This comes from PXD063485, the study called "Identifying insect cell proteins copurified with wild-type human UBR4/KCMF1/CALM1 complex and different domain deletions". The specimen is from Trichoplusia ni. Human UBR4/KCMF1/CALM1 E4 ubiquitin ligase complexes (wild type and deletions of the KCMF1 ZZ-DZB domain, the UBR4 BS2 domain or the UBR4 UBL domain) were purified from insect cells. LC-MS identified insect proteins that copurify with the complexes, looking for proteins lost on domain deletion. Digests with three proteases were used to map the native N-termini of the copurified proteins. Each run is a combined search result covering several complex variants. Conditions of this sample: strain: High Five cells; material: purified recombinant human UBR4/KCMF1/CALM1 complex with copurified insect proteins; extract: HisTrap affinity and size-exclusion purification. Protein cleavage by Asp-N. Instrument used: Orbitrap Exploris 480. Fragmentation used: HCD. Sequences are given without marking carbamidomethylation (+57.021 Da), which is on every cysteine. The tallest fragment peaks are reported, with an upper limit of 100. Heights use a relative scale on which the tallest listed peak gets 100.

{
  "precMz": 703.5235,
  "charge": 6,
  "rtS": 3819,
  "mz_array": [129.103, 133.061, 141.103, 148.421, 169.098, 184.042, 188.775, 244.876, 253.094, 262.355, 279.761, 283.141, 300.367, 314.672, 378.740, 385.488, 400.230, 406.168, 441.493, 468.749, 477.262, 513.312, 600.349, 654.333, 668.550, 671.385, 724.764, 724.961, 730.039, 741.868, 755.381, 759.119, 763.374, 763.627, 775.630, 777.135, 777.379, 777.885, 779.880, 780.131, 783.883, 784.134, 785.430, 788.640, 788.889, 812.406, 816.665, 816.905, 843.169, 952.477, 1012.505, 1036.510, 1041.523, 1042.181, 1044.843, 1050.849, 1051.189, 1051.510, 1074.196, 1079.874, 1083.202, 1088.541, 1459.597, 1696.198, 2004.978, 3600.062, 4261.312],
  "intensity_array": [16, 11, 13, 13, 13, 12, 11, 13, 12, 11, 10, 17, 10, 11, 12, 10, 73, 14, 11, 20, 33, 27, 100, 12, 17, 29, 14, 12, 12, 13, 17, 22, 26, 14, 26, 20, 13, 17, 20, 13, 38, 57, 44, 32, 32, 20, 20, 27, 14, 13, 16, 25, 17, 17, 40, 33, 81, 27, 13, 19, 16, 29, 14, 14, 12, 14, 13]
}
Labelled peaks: {"y3 +PRQ": 400.230, "y4 +L": 513.312, "y5 +S": 600.349, "y6 +A": 671.385, "y7 +N": 785.430, "y9^2 +PA": 477.262, "b2 +DH": 253.094, "b19^3": 730.039, "b28^3": 1050.849, "b29^3 +L": 1088.541, "y9-NH3^2": 468.749, "int PAN": 283.141, "b28^3 M+1": 1051.189}
Assignment: DHTKLSPRDSMRSNLKSAYMNASQRSSTLPANASLPRQ
Chance of being right: 60%
Not ruled out: n/a
Precursor neutral mass: 4215.097 Da